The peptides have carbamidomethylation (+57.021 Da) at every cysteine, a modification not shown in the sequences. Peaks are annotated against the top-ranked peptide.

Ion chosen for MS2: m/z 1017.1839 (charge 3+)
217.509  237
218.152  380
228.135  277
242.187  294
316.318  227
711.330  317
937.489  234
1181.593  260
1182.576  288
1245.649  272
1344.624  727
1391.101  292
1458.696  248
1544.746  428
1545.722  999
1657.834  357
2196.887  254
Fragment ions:
- 218.15: y2
- 242.19: b2
- 711.33: y6
- 937.49: y8
- 1344.62: y11
- 1544.75: y13
- 1657.83: y14
Peptide candidates:
#1 LKANDAILASEEHLSIYEDLLTNYDAK 90%
Elemental formula: C135H213N33O47 | Monoisotopic mass: 3048.5292 Da | Mass error: +0.2 ppm | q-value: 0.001 | Precursor neutral mass: 3048.530 Da | Order not shown by the fragments: L1-K2, A3-H13, S15-I16, Y17-D19, T22-D25, A26-K27

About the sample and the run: The sample originates from Verticillium dahliae JR2. Conditions of this sample: strain: JR2; material: mycelium; medium: potato dextrose medium; time: 72 h growth; extract: GFP-Trap affinity pull-down. The protease used was trypsin. Instrument of acquisition: Q Exactive HF. Fragment m/z values are singly charged equivalents where a charge could be assigned, and as recorded otherwise.